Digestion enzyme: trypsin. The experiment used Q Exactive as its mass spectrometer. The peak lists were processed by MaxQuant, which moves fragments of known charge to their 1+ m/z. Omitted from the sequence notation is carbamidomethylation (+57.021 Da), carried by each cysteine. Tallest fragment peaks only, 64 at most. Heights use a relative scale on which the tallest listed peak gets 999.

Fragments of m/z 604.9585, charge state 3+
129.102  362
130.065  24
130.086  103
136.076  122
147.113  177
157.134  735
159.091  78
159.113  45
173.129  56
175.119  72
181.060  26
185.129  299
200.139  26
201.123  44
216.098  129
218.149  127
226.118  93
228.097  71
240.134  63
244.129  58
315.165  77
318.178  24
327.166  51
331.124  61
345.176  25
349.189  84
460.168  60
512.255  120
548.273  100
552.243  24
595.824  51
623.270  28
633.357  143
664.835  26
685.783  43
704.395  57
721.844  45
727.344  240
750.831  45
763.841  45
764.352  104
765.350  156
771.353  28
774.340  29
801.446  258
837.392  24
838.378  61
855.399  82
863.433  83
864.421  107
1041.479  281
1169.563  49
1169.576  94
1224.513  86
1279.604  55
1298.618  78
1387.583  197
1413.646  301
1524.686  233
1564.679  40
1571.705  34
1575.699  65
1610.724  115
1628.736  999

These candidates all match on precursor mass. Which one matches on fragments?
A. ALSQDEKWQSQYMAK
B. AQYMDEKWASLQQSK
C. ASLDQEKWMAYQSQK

A, peptide ALSQDEKWQSQYMAK. Matched b and y fragment ions: 13 for A, 1 for B and 7 for C.

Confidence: firm, 99%
What each peak is: 147.11 y1 +K, 218.15 y2 +A, 349.19 y3 +M, 512.26 y4 +Y, 727.34 y6 +SQ, 855.40 y7 +Q, 1041.48 y8 +W, 1169.58 y9 +K, 1298.62 y10 +E, 1413.65 y11 +D, 771.35 y12^2 +Q, 1628.74 y13 +S, 185.13 b2 +AL, 129.10 y1-H2O, 130.09 y1-NH3, 200.14 y2-H2O, 201.12 y2-NH3, 837.39 y7-H2O, 838.38 y7-NH3, 1524.69 y12-NH3, 1610.72 y13-H2O, 157.13 a2, 216.10 internal SQ, 331.12 internal SQD, 460.17 internal SQDE, 136.08 immonium Y, 159.09 immonium W